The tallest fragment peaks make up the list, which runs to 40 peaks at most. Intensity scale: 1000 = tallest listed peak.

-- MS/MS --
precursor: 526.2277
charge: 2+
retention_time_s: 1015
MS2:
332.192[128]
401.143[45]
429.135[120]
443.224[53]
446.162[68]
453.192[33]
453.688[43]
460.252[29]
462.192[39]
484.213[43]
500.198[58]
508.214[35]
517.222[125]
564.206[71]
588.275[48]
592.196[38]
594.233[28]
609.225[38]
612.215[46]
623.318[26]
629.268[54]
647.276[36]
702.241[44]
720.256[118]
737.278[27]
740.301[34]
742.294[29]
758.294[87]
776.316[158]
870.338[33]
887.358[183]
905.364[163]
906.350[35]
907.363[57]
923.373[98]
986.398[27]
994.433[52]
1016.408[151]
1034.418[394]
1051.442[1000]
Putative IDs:
1. GAFEYQGQK plus an aluminium ion in place of three protons (+23.958 Da), site not determined (90%)
Protein: L-glutamate gamma-semialdehyde dehydrogenase (SAMN05444388_101152, A0A1M5FX64)
Precursor neutral mass: 1050.441 Da
Annotated peaks:
1051.442: parent
905.364: y7-H2O
776.316: y6
332.192: y3
517.222: parent-H2O^2
429.135: b4
720.256: b6
923.373: y7
758.294: y6-H2O
564.206: a5
443.224: y4-NH3
994.433: y8
401.143: a4
702.241: b6-H2O
453.688: y7-NH3^2
462.192: y7^2
592.196: b5
906.350: y7-NH3
453.192: y7-H2O^2
460.252: y4
623.318: y5

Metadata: The sample originates from Flavobacterium johnsoniae. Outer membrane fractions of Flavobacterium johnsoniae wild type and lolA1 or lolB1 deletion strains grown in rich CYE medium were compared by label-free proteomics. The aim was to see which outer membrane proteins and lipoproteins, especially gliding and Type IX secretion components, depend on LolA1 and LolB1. Digestion: trypsin. These spectra were measured on timsTOF Pro.